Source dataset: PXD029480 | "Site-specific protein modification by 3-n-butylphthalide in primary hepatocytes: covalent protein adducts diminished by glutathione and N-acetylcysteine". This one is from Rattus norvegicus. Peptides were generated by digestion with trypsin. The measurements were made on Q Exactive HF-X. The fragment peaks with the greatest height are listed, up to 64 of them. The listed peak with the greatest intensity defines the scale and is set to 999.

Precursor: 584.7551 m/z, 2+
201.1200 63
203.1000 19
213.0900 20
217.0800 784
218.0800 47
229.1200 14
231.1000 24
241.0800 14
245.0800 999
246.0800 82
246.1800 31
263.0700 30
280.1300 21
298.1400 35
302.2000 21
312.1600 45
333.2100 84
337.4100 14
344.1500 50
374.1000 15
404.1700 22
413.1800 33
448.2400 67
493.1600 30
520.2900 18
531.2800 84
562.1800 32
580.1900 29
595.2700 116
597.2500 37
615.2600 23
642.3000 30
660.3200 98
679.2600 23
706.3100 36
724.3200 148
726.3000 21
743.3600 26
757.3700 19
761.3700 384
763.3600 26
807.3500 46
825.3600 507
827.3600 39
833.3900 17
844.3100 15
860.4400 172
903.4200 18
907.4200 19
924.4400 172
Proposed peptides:
#1 DEVTEM(ox)DSVK, 0.99
Modified residues: oxidation on M6; Molecular formula: C46H77N11O22S; Matched intensity: 70%; Backbone bonds with an ion: 7 of 9; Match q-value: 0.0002; From protein: Epiplakin 1 (Eppk1, A0A8I6AHY5); Organism: Rattus norvegicus; Peptide ends: one end was not made by the enzyme
Peaks accounted for: 217.0800 = a2, 245.0800 = b2, 246.1800 = y2, 263.0700 = internal-M(ox)D, 298.1400 = y5++, 333.2100 = y3, 344.1500 = b3, 413.1800 = y7++, 448.2400 = y4, 493.1600 = internal-TEM(ox)D, 595.2700 = y5, 660.3200 = y6-CH4SO, 706.3100 = y6-H2O, 724.3200 = y6, 807.3500 = y7-H2O, 825.3600 = y7, 907.4200 = y8-NH3, 924.4400 = y8